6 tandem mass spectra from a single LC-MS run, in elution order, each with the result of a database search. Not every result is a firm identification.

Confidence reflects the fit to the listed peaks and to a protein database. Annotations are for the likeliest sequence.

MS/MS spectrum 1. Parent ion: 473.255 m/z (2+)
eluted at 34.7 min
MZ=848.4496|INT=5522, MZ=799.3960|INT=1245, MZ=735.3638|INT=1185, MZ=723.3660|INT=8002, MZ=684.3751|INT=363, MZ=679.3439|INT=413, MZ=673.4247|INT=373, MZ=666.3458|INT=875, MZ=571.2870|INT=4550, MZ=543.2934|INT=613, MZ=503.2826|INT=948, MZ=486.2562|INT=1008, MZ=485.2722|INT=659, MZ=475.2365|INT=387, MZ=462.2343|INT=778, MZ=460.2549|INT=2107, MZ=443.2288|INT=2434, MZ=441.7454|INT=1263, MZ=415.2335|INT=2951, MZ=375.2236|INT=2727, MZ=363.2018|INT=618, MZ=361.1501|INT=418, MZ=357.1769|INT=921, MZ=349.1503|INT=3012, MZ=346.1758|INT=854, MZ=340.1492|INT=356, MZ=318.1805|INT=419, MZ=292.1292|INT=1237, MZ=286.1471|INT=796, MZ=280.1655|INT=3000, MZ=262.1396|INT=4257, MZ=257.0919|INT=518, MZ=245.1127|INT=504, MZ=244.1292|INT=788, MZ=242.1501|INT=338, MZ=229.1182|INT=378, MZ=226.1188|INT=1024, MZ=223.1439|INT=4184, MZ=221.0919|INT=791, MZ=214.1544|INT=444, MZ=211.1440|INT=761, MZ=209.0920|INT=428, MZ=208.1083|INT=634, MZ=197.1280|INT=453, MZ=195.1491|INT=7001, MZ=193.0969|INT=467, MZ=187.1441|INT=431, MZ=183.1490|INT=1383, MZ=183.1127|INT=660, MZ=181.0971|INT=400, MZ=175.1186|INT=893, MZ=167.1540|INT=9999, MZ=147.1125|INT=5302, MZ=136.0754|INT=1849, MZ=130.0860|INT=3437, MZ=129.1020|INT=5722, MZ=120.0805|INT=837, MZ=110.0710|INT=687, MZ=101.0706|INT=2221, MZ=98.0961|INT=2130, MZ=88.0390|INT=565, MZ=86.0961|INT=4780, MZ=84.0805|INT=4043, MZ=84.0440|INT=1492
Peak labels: [(84.0440, "Q-NH3 immonium"), (84.0805, "K-NH3 immonium"), (86.0961, "L/I immonium"), (88.0390, "D immonium"), (101.0706, "Q immonium"), (129.1020, "y1-H2O"), (130.0860, "y1-NH3"), (147.1125, "y1"), (226.1188, "b2-NH3"), (244.1292, "y2-H2O"), (245.1127, "y2-NH3"), (262.1396, "y2"), (286.1471, "b5²⁺"), (357.1769, "int(QLD)"), (375.2236, "y3"), (415.2335, "a4"), (443.2288, "b4"), (485.2722, "y4-H2O"), (486.2562, "y4-NH3"), (503.2826, "y4"), (543.2934, "a5"), (571.2870, "b5"), (666.3458, "b6-H2O"), (684.3751, "b6"), (799.3960, "b7")]
Possible sequences:
* KNE[Methyl]GQLDK (confidence 85%)

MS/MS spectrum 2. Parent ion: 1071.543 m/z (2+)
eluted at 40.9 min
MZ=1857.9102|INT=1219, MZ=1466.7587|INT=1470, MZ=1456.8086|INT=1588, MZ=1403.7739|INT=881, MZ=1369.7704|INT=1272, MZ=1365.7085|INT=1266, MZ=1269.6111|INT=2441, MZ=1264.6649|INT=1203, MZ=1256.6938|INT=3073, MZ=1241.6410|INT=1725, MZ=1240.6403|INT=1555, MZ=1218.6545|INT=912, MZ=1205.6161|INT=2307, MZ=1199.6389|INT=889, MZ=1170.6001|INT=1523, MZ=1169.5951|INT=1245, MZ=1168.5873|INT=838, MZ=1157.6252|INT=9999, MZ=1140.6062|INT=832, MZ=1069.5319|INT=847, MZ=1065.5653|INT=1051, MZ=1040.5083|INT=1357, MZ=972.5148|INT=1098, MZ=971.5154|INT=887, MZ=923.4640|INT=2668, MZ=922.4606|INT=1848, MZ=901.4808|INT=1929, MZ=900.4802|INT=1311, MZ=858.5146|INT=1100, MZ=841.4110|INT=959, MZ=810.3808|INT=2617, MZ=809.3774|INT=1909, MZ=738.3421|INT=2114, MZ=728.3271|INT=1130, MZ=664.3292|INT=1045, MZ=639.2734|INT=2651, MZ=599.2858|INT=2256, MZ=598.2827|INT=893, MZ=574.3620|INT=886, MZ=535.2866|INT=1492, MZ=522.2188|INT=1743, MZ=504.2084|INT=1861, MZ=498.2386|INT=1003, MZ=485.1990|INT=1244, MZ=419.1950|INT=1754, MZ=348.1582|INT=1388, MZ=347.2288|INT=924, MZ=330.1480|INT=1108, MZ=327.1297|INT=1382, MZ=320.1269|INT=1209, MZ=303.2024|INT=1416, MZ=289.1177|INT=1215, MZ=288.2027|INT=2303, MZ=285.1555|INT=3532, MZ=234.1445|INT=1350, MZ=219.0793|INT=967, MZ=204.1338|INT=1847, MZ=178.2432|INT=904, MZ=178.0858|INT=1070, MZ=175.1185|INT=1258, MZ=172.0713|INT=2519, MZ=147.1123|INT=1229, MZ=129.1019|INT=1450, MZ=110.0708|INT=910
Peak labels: [(129.1019, "y1-H2O"), (147.1123, "y1"), (172.0713, "b2"), (234.1445, "y2"), (285.1555, "b3"), (347.2288, "y3"), (1065.5653, "y9"), (1264.6649, "y11"), (1365.7085, "y12"), (1466.7587, "y13")]
Possible sequences:
* NGIFDQTTAQSFRDNVLSK selected as M+1 (confidence 90%)

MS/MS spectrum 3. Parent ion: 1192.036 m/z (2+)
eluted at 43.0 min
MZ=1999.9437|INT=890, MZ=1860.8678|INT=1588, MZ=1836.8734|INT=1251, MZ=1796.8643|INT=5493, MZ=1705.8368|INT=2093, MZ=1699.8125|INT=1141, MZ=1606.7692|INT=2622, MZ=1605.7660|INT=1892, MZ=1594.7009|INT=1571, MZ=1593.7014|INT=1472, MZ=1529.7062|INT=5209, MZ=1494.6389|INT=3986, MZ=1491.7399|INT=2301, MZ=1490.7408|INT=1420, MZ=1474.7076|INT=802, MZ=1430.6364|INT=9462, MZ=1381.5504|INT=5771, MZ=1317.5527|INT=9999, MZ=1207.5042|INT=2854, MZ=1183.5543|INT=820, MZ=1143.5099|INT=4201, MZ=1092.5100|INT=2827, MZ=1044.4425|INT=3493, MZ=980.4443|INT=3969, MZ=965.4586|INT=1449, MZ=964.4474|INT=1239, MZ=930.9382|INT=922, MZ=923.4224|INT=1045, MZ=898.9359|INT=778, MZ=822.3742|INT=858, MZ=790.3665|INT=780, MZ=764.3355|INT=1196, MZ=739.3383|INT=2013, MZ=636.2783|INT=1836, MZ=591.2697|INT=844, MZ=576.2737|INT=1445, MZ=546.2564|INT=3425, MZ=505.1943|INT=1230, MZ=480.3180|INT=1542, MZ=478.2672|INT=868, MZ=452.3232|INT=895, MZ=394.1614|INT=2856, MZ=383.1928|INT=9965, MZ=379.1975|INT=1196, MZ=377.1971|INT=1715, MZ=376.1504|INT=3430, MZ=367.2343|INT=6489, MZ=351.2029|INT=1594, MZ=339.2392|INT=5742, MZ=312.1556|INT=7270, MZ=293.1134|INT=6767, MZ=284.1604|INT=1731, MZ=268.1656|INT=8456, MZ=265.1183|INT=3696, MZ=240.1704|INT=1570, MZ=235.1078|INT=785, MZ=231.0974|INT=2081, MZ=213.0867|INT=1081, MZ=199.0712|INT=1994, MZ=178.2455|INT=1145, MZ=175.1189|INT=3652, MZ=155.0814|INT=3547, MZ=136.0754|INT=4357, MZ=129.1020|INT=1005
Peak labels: [(136.0754, "Y immonium"), (175.1189, "y1"), (265.1183, "a2"), (268.1656, "int(PGL)"), (293.1134, "b2"), (367.2343, "int(PGLV)"), (376.1504, "b3-H2O"), (394.1614, "b3"), (480.3180, "int(PGLVI)"), (505.1943, "b4-H2O"), (576.2737, "y5"), (739.3383, "y6"), (790.3665, "b7"), (822.3742, "y7-CH4SO"), (898.9359, "y16-CH4SO²⁺"), (923.4224, "y8-CH4SO"), (930.9382, "y16²⁺"), (980.4443, "y9-CH4SO"), (1044.4425, "y9"), (1143.5099, "y10-CH4SO"), (1207.5042, "y10"), (1317.5527, "y11-CH4SO"), (1381.5504, "y11"), (1430.6364, "y12-CH4SO"), (1494.6389, "y12"), (1529.7062, "y13-CH4SO"), (1593.7014, "y13"), (1594.7009, "y13 isotope"), (1699.8125, "y15-CH4SO"), (1796.8643, "y16-CH4SO"), (1860.8678, "y16")]
Possible sequences:
* YETEPGLVIC[Propionamide]YGTM[Oxidation]YGNTER (confidence 90%)

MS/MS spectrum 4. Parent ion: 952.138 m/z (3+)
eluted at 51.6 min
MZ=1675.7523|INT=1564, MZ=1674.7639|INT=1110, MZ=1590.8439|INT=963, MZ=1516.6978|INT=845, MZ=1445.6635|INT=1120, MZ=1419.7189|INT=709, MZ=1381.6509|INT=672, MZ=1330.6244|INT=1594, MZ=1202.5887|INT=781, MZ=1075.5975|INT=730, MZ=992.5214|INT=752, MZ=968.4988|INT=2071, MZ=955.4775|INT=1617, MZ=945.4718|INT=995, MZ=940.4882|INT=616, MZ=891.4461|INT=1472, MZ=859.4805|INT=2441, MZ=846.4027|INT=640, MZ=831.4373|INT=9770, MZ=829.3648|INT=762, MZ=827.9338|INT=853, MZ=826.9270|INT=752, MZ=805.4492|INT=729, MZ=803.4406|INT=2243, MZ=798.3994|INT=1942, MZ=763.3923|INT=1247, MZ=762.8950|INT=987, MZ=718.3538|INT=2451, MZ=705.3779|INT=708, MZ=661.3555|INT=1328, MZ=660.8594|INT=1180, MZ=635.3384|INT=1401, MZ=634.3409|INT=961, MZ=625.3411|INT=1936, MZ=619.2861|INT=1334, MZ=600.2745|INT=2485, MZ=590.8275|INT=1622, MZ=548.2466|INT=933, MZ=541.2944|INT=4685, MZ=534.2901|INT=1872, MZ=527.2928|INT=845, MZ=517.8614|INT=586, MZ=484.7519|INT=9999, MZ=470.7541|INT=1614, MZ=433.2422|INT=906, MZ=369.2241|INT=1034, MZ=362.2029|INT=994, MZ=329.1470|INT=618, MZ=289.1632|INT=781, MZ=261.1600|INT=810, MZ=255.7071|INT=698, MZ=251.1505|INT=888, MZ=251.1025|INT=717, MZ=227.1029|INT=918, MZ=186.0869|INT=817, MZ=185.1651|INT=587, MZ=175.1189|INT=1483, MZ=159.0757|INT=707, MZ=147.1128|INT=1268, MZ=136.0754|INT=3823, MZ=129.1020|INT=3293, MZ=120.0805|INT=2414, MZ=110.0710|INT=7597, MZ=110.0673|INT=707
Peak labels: [(110.0710, "H immonium"), (120.0805, "F immonium"), (129.1020, "y1-H2O"), (136.0754, "Y immonium"), (147.1128, "y1"), (159.0757, "int(SA)"), (251.1505, "int(LH)"), (261.1600, "y2"), (329.1470, "int(AEQ)"), (362.2029, "y3"), (433.2422, "y4"), (484.7519, "b8²⁺"), (534.2901, "y5"), (541.2944, "b9²⁺"), (548.2466, "b4"), (590.8275, "b10²⁺"), (619.2861, "b5"), (625.3411, "b11-H2O²⁺"), (634.3409, "b11²⁺"), (635.3384, "y6"), (660.8594, "b12-H2O²⁺"), (661.3555, "b12-NH3²⁺"), (705.3779, "b13²⁺"), (718.3538, "b6"), (762.8950, "b14²⁺"), (763.3923, "b14²⁺ isotope"), (798.3994, "y7"), (803.4406, "a7"), (826.9270, "b16²⁺"), (829.3648, "y16-NH3²⁺"), (831.4373, "b7"), (891.4461, "b17²⁺"), (945.4718, "y8"), (955.4775, "b18²⁺"), (968.4988, "b8"), (1330.6244, "y12"), (1445.6635, "y13"), (1516.6978, "y14"), (1674.7639, "y16")]
Possible sequences:
* [Delta:H(2)C(2)]-SRYDAVLHLVSAADGAEQFYTTATNK (confidence 70%)

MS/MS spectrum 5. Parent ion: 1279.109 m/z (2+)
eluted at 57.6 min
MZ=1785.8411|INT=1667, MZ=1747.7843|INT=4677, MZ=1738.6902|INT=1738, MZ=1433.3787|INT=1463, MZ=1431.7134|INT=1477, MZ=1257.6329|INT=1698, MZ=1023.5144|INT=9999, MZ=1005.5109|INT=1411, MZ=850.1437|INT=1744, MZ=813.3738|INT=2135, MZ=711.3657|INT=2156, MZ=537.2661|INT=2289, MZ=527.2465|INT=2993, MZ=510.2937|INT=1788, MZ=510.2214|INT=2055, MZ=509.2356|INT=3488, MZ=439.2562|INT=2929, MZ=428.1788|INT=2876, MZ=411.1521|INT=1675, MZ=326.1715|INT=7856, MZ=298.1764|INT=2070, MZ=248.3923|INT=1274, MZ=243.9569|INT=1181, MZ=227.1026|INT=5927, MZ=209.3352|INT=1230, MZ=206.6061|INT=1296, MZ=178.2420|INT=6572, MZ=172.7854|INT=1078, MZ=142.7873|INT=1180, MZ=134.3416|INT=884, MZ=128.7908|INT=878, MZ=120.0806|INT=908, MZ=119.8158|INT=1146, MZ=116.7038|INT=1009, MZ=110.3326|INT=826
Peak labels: [(120.0806, "F immonium"), (298.1764, "int(PTV)"), (411.1521, "b4-NH3"), (428.1788, "b4"), (509.2356, "b5-H2O"), (510.2214, "b5-NH3"), (527.2465, "b5"), (537.2661, "y4"), (711.3657, "b7"), (813.3738, "y6"), (1005.5109, "y8-H2O"), (1023.5144, "y8"), (1747.7843, "y14")]
Possible sequences:
* [Formyl]-SNPTVIAVPDDYSFPLFENFEK (confidence 15%)
* S[Formyl]NPTVIAVPDDYSFPLFENFEK (confidence 10%)
* SNPT[Formyl]VIAVPDDYSFPLFENFEK (confidence 10%)
Positional isomers that this scan does not fully resolve.

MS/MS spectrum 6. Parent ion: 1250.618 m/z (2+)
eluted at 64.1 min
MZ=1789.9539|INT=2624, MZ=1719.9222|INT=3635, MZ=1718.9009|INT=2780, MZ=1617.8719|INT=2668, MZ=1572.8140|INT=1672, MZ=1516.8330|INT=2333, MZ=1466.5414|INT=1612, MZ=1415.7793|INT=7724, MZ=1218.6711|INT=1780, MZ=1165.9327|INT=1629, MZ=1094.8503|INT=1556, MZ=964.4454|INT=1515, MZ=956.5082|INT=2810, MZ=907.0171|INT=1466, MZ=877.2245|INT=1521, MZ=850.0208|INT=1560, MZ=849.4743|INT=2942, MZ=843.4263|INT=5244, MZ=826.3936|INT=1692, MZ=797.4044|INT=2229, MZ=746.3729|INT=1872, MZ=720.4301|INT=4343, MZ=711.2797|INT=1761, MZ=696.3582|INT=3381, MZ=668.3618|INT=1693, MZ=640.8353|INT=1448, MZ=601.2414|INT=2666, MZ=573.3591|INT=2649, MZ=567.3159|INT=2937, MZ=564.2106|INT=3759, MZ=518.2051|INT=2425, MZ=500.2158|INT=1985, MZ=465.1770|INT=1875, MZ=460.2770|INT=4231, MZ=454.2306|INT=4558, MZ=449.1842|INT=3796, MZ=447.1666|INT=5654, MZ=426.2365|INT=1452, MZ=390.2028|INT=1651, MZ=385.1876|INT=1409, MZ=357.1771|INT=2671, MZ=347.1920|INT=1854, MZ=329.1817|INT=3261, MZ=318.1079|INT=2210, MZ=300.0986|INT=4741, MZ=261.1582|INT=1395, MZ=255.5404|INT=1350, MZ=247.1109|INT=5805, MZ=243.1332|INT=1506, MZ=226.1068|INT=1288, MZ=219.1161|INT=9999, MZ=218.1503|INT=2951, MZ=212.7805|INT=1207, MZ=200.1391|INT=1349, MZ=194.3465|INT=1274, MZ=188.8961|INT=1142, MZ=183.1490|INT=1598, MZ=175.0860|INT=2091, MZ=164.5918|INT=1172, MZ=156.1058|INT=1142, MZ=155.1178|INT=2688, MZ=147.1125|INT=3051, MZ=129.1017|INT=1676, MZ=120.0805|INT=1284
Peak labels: [(120.0805, "F immonium"), (129.1017, "y1-H2O"), (147.1125, "y1"), (200.1391, "y2-H2O"), (218.1503, "y2"), (219.1161, "a2"), (243.1332, "int(EI)"), (247.1109, "b2"), (261.1582, "int(FI)"), (318.1079, "int(W[Oxidation]D)"), (329.1817, "y3-H2O"), (347.1920, "y3"), (357.1771, "int(INE)"), (385.1876, "b3-CH4SO"), (390.2028, "int(IEF)"), (426.2365, "int(TPIN)"), (449.1842, "b3"), (454.2306, "int(PINE)"), (460.2770, "y4"), (465.1770, "int(W[Oxidation]DF)"), (500.2158, "b4-CH4SO"), (564.2106, "b4"), (567.3159, "int(PINEI)"), (573.3591, "y5"), (696.3582, "int(PINEIE)"), (711.2797, "b5"), (720.4301, "y6"), (849.4743, "y7"), (1415.7793, "y12"), (1516.8330, "y13"), (1617.8719, "y14"), (1718.9009, "y15"), (1789.9539, "y16")]
Possible sequences:
* M[Oxidation]VW[Oxidation]DFATTTPINEIEFILEAK (confidence 90%)

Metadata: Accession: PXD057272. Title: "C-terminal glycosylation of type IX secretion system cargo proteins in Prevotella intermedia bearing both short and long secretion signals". The sample was obtained from Prevotella intermedia ATCC 25611 = DSM 20706. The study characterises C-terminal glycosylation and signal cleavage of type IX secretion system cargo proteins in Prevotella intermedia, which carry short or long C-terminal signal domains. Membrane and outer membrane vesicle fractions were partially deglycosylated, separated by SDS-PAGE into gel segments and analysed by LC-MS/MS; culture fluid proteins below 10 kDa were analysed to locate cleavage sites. Experimental condition: strain: ATCC 25611; medium: brain-heart infusion and tryptic soy broth with hemin, vitamin K and cysteine; time: 24 h growth. Proteins were digested with trypsin. Data acquired on Orbitrap Fusion Lumos.